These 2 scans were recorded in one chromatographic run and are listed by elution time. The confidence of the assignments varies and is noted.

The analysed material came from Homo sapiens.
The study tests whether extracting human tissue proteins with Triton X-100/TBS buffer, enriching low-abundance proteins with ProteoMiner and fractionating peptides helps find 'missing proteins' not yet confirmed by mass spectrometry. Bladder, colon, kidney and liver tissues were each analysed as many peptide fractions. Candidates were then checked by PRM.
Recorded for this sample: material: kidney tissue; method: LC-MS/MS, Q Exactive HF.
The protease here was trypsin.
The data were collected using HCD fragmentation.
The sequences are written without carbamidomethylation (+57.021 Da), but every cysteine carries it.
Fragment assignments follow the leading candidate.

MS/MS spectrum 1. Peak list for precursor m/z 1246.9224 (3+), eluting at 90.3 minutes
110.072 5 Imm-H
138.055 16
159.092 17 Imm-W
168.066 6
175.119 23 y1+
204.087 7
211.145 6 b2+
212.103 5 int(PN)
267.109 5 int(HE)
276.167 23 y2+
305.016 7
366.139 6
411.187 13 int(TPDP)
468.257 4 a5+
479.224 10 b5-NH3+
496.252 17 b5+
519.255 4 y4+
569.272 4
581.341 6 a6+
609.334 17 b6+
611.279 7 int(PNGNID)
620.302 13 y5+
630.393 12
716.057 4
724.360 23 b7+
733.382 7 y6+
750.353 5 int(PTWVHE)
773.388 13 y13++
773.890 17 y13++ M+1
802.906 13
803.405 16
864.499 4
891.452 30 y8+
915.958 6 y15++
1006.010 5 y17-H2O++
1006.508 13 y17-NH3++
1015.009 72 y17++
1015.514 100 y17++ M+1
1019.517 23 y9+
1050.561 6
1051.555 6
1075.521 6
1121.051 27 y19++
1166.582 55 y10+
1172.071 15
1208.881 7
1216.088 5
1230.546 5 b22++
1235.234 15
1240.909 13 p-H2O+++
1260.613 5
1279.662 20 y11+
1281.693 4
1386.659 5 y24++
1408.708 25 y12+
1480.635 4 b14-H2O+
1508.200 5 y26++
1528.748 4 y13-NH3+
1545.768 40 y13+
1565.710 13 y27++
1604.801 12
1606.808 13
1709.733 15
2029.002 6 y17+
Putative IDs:
  LPNGNIDNENN(deam)NSTPDPTWVHEIFQGTLTNETR (prob. 30%)
  LPNGNIDNENNN(deam)STPDPTWVHEIFQGTLTNETR (prob. 25%)
  LPNGNIDNEN(deam)NNSTPDPTWVHEIFQGTLTNETR (prob. 25%)
The doubt is over which residue is modified.
Species: Homo sapiens

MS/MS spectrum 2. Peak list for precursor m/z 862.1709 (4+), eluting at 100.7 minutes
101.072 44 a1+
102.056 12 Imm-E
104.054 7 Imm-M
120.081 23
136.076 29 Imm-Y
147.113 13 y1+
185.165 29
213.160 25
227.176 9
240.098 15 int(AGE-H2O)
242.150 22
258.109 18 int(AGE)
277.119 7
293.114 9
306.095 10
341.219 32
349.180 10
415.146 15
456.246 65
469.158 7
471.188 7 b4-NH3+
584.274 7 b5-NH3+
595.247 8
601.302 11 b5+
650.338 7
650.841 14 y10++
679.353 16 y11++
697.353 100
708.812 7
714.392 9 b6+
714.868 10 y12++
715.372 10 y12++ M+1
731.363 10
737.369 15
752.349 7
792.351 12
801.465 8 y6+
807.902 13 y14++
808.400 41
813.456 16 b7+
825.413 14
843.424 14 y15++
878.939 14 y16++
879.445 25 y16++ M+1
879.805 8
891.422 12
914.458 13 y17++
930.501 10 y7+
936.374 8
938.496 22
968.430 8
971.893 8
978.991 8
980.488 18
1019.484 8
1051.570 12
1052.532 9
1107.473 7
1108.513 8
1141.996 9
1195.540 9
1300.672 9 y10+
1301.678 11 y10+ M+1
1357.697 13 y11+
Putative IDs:
  QMLDILVYEEQQQAAAGEAGPCLEYLLQHK (prob. 90%)
Bonds covered: 13 of 29 | Species: Homo sapiens | Order taken from the database: Q1-I5, Y8-Q13, G17-E18, P21-L23, Y25-H29